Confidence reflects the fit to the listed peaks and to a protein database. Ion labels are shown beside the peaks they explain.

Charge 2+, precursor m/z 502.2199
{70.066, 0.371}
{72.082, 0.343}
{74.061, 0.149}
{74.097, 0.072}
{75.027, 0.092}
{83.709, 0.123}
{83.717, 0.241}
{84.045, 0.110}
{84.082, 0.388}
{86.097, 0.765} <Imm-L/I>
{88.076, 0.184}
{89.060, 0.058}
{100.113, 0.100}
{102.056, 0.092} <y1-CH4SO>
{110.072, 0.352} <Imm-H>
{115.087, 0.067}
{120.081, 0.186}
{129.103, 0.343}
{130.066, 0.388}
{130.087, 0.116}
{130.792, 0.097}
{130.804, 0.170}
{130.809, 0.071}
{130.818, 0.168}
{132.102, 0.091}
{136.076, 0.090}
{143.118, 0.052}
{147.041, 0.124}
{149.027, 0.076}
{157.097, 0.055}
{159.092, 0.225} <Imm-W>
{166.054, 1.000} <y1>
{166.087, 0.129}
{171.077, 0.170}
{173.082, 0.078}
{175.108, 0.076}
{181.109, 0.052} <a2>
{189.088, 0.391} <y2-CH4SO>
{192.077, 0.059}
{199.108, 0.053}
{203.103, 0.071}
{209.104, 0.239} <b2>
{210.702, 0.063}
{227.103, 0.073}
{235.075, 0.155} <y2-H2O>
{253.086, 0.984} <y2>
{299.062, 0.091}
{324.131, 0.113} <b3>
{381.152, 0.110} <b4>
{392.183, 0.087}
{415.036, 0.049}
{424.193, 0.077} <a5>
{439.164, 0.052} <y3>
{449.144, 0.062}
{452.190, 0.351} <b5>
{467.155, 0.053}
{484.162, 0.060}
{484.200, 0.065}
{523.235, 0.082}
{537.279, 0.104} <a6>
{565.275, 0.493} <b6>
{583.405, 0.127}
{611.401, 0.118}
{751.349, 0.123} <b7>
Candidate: AHDGALWSM(+15.99)
Confidence: almost certain
PTMs: oxidation on M9
Molecular formula: C43H62N12O14S
Precursor mass error: +2.3 ppm
Bond coverage: 7 of 8
Protein: WD repeat-containing protein 3 (WDR3, Q9UNX4)
Position in protein: 494-502
Residues the ladder does not order: A1-H2

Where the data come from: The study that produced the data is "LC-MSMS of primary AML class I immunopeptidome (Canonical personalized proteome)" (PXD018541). Sample organism: Homo sapiens. About 98 million thawed leukemic blasts were snap-frozen. MHC class I peptides were immunopurified and analysed by label-free LC-MS/MS on a Q Exactive HF, mostly in two technical replicates per sample. Recorded for this sample: material: leukemic blasts; clinical group: acute myeloid leukemia; extract: MHC class I peptides. Protease digestion: not performed. Data were collected on Q Exactive HF.